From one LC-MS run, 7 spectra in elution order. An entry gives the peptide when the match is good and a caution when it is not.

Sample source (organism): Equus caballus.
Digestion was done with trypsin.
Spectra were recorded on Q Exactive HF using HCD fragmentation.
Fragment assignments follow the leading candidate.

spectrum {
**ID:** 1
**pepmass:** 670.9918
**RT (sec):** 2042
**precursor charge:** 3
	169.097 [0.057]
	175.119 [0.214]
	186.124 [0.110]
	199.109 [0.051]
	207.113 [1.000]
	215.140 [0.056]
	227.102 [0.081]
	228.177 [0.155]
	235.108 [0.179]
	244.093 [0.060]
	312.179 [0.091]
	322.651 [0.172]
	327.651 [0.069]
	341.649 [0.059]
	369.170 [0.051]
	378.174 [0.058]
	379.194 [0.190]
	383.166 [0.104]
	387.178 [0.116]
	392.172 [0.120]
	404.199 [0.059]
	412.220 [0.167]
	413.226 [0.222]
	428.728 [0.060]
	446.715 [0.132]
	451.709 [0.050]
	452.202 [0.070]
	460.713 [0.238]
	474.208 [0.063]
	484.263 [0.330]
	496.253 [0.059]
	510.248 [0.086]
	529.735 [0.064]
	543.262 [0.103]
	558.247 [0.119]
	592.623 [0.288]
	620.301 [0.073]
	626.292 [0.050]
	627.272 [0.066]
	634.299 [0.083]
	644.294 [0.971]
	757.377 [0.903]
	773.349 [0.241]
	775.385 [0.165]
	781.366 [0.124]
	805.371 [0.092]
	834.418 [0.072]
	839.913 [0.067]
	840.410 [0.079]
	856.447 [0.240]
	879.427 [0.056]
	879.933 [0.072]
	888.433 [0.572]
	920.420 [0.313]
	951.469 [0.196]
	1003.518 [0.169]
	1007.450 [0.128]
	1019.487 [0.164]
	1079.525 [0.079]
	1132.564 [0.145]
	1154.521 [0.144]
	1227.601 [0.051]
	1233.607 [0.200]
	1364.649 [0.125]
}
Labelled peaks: y1+ +R 175.119, y5+ 634.299, y6+ +F 781.366, y8+ +GL 951.469, y9+ +Q 1079.525, b6++ 341.649, b7++ +T 392.172, b9++ +FQ 529.735, b10++ +G 558.247, b3-H2O+ 383.166
Best candidate: DREGSHTFQGLFGC[+57.0215]ELR isolated at M+2, probability 90%
Elemental formula: C85H129N27O28S
Calculated mass: 2007.9221 Da
Explained intensity: 11%
Observed mass: 2009.954 Da (M+2 peak)
Residues whose order the peaks leave open: D1-H6, G13-L16

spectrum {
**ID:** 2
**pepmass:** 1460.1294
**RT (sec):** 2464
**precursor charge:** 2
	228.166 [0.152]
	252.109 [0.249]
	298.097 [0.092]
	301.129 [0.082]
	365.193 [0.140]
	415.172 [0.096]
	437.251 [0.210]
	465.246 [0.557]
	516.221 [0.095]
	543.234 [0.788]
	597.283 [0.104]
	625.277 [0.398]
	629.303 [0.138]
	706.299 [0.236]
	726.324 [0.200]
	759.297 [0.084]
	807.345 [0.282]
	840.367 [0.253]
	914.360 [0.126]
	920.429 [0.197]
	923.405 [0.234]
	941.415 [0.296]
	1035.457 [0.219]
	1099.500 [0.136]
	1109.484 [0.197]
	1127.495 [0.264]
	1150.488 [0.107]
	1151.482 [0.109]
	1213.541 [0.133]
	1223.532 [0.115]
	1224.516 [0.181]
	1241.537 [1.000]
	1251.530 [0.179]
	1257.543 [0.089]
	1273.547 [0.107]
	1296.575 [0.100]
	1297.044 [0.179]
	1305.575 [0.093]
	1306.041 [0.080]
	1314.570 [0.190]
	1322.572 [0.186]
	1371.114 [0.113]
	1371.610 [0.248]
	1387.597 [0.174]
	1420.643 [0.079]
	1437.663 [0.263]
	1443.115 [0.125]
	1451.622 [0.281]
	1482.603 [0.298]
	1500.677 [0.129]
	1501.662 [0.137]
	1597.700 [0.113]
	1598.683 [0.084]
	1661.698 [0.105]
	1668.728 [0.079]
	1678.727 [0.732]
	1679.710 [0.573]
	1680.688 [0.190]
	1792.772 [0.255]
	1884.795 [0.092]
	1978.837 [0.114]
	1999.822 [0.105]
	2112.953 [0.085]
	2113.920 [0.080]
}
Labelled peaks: y4+ 543.234, y5+ +Y 706.299, y6+ +T 807.345, y7+ +I 920.429, y8+ +D 1035.457, y9+ +D 1150.488, y10+ +T 1251.530, y11+ +A 1322.572, y12+ +C[+57.0215] 1482.603, y14+ +PV 1678.727, y15+ +N 1792.772, y16+ +W 1978.837, b4+ 465.246, b5+ +C[+57.0215] 625.277, b6+ +T 726.324, b7+ +N 840.367, b8+ +T 941.415, b9+ +W 1127.495, b10+ +N 1241.537, b12+ +PV 1437.663, b13+ +C[+57.0215] 1597.700, b14+ +A 1668.728, b16+ +TD 1884.795, b17+ +D 1999.822, b21++ 1257.543, b22++ +N 1314.570, b23++ +I 1371.114, y14-NH3+ 1661.698, b8-H2O+ 923.405, b9-H2O+ 1109.484, b10-H2O+ 1223.532, b10-NH3+ 1224.516, b12-NH3+ 1420.643, b22-NH3++ 1306.041, a4+ 437.251, a5+ 597.283, a9+ 1099.500, a10+ 1213.541, prec-NH3++ 1451.622, HN internal 252.109, HC[+57.0215] internal 298.097, WN internal 301.129, HNI internal 365.193, YHN internal 415.172, NTWN internal 516.221, y9+ M+1 1151.482, b23++ M+1 1371.610
Best candidate: DVLHC[+57.0215]TNTWNPVC[+57.0215]ATDDITYHNIC[+57.0215], probability 99%
Elemental formula: C123H183N35O42S3
Calculated mass: 2918.2422 Da
Explained intensity: 81%
Observed mass: 2918.244 Da
Residues whose order the peaks leave open: D1-H4, P11-V12

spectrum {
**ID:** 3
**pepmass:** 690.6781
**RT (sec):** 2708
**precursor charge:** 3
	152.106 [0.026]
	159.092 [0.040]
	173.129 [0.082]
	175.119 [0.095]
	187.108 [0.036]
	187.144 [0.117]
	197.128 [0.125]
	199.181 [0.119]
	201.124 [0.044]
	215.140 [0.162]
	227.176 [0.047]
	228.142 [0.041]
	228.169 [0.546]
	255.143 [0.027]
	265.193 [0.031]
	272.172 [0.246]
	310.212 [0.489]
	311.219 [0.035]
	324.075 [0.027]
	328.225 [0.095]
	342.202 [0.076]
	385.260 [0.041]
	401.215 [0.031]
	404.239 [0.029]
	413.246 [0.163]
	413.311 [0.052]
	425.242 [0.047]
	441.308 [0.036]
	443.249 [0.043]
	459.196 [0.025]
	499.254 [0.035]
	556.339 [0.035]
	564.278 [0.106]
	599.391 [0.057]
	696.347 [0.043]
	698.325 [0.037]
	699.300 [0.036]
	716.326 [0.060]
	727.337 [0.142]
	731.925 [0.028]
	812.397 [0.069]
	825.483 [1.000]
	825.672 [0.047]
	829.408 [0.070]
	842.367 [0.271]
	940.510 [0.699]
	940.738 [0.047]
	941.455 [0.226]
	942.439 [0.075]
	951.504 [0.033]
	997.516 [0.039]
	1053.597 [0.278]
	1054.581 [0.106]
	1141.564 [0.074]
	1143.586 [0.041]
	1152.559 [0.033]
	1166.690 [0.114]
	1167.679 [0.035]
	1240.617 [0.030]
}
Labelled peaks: y1+ +R 175.119, y2+ +P 272.172, y3+ +E 401.215, y4+ +Y 564.278, y5+ +Y 727.337, y6+ +D 842.367, y7+ +V 941.455, y9+ +SI 1141.564, y10+ +V 1240.617, b2+ +VS 187.108, b7+ 716.326, b8+ +L 829.408, y2-NH3+ 255.143, b7-NH3+ 699.300
Best candidate: VSNTQDALVSIVDYYEPR isolated at M+1, probability 99%
Elemental formula: C91H141N23O32
Calculated mass: 2068.0113 Da
Explained intensity: 21%
Observed mass: 2069.012 Da (M+1 peak)
Residues whose order the peaks leave open: V1-S2, N3-A7, S10-I11

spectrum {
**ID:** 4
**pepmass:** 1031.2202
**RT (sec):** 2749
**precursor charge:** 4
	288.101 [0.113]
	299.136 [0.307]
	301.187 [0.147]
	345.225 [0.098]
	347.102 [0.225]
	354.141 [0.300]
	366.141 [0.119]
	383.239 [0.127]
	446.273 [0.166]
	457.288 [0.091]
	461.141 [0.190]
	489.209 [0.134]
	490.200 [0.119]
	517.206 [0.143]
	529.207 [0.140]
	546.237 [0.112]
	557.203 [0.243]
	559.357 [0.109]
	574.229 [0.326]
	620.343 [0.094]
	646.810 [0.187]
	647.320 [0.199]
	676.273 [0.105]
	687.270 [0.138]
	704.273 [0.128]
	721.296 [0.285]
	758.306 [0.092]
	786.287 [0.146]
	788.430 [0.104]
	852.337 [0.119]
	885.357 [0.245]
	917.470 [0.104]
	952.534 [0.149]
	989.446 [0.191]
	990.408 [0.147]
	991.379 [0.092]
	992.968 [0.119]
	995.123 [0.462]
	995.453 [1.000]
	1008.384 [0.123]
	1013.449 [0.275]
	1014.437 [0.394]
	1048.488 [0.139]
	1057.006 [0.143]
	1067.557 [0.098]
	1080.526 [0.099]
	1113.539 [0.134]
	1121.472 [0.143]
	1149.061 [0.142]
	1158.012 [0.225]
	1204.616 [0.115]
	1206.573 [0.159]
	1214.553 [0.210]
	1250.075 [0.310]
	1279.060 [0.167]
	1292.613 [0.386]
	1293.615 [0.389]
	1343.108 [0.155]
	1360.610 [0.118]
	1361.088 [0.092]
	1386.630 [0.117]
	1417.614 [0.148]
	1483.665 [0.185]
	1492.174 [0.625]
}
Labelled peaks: y3+ +GPK 301.187, y6+ +YGV 620.343, y8+ +FK[+57.0215] 952.534, y9+ +D 1067.557, y10+ +H 1204.616, y16++ 992.968, y17++ +Q 1057.006, y18++ +I 1113.539, y19++ +A 1149.061, y20++ +D 1206.573, y21++ +S 1250.075, y22++ +W 1343.108, y23++ +S 1386.630, y25++ +PN 1492.174, y25+++ 995.123, b3+ +C[+57.0215]GE 347.102, b4+ +N 461.141, b5+ +L 574.229, b6+ +F 721.296, b7+ +M 852.337, y7-NH3+ 788.430, y17-NH3++ 1048.488, y25-NH3++ 1483.665, b5-NH3+ 557.203, b6-NH3+ 704.273, b9-H2O+ 1008.384, b10-H2O+ 1121.472, b22-H2O++ 1279.060, a5+ 546.237, PNS internal 299.136, PNSWSD internal 687.270, y25+++ M+1 995.453
Best candidate: C[+57.0215]GENLFMSSIPNSWSDAIQNWHDEVHDFK[+57.0215]YGVGPK, probability 75%
Observed mass: 4120.852 Da

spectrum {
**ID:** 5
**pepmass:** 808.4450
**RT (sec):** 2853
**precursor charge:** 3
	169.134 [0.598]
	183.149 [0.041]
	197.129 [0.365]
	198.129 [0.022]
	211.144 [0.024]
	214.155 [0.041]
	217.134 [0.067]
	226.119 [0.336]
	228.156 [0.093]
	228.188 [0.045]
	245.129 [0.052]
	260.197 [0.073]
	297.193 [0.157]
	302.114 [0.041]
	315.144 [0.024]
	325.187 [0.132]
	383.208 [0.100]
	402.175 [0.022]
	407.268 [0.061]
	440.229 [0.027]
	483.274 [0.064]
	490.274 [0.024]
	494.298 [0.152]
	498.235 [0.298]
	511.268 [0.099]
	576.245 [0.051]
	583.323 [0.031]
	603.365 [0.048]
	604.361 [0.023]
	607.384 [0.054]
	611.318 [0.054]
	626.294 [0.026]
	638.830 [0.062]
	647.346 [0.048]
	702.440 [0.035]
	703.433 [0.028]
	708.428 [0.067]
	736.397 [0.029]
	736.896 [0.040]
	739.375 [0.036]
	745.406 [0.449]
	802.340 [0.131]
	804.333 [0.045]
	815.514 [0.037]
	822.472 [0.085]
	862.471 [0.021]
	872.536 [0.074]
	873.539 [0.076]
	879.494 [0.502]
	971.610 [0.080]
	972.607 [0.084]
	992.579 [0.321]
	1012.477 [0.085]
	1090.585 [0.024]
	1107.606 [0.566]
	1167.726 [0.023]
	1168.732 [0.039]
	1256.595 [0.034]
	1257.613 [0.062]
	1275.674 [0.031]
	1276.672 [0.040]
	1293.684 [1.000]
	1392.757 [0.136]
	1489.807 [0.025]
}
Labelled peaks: y5+ 576.245, y7+ +PE 802.340, y9+ +PI 1012.477, y11+ +PF 1256.595, b2+ +[+26.0157]-AV 197.129, b4++ +VH 217.134, b5+ +G 490.274, b6+ +I 603.365, b8+ +VL 815.514, b9+ +G 872.536, b10+ +V 971.610, b12+ +PV 1167.726, a2+ 169.134, b9+ M+1 873.539, b10+ M+1 972.607
Best candidate: [+26.0157]-AVVHGIVLGVPVPFPIPEPDGC[+57.0215]K, probability 55%
Observed mass: 2422.313 Da

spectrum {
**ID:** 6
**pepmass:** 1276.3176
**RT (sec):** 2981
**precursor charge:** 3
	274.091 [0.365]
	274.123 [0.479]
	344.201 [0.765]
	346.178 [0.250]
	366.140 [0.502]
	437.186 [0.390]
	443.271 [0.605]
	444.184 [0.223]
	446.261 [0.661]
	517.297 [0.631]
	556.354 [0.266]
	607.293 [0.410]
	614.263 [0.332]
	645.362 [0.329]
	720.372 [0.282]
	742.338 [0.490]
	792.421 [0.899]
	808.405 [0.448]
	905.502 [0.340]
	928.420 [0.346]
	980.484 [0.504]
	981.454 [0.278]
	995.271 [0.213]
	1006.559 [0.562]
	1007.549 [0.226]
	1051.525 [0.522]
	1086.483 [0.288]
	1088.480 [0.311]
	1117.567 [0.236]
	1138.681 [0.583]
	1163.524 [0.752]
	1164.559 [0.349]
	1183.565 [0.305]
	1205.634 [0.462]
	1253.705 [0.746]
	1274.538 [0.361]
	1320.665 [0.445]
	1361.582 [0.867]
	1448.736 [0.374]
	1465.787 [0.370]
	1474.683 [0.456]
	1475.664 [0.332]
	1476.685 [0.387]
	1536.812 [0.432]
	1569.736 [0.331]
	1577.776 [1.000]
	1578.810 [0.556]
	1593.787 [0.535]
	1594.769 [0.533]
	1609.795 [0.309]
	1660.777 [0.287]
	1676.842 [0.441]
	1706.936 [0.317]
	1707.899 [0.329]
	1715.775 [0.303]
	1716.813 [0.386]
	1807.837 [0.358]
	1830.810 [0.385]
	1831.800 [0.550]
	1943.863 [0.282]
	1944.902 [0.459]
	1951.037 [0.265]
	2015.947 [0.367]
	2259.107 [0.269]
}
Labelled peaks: y4+ 446.261, y5+ +A 517.297, y6+ +Q 645.362, y7+ +F 792.421, y8+ +L 905.502, y9+ +T 1006.559, y11+ +AQ 1205.634, y12+ +D 1320.665, y13+ +Q 1448.736, y14+ +E 1577.776, y15+ +V 1676.842, b3+ +MLV 344.201, b4+ +V 443.271, b5+ +L 556.354, b10+ 1138.681, b11+ +D 1253.705, b13+ +PD 1465.787, b14+ +A 1536.812, b16+ +GI 1706.936, y10-NH3+ 1117.567, y19-H2O++ 1051.525
Best candidate: MLVVLLQANRDPDAGIDEAQVEQDAQTLFQAGELK isolated at M+1, probability 99%
Elemental formula: C165H269N45O57S
Calculated mass: 3824.9255 Da
Explained intensity: 40%
Observed mass: 3825.931 Da (M+1 peak)
Residues whose order the peaks leave open: M1-V3, L6-R10, P12-D13, G15-I16, D17-Q20, A25-Q26, G32-K35

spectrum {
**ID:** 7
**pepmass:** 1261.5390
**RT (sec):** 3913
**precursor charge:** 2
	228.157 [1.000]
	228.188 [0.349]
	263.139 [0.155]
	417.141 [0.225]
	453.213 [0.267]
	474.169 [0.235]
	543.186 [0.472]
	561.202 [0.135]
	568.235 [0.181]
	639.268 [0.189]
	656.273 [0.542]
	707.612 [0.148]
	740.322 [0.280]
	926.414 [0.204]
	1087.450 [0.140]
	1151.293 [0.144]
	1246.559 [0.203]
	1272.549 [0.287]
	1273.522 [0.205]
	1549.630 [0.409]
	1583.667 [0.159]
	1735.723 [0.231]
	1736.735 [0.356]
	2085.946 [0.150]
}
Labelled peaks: y3+ +YDR 453.213, y4+ +D 568.235, y5+ +A 639.268, y6+ +T 740.322, y8+ +SV 926.414, y10+ +WC[+57.0215] 1272.549, y12+ +NY 1549.630, y13+ +W 1735.723, b4+ 417.141, b5+ +G 474.169, b6+ +S 561.202, b6-H2O+ 543.186, b7-H2O+ 656.273, y13+ M+1 1736.735
Best candidate: C[+39.9949]TTAGSLLWNYWC[+57.0215]SVTADYDR, probability 70%
Observed mass: 2521.063 Da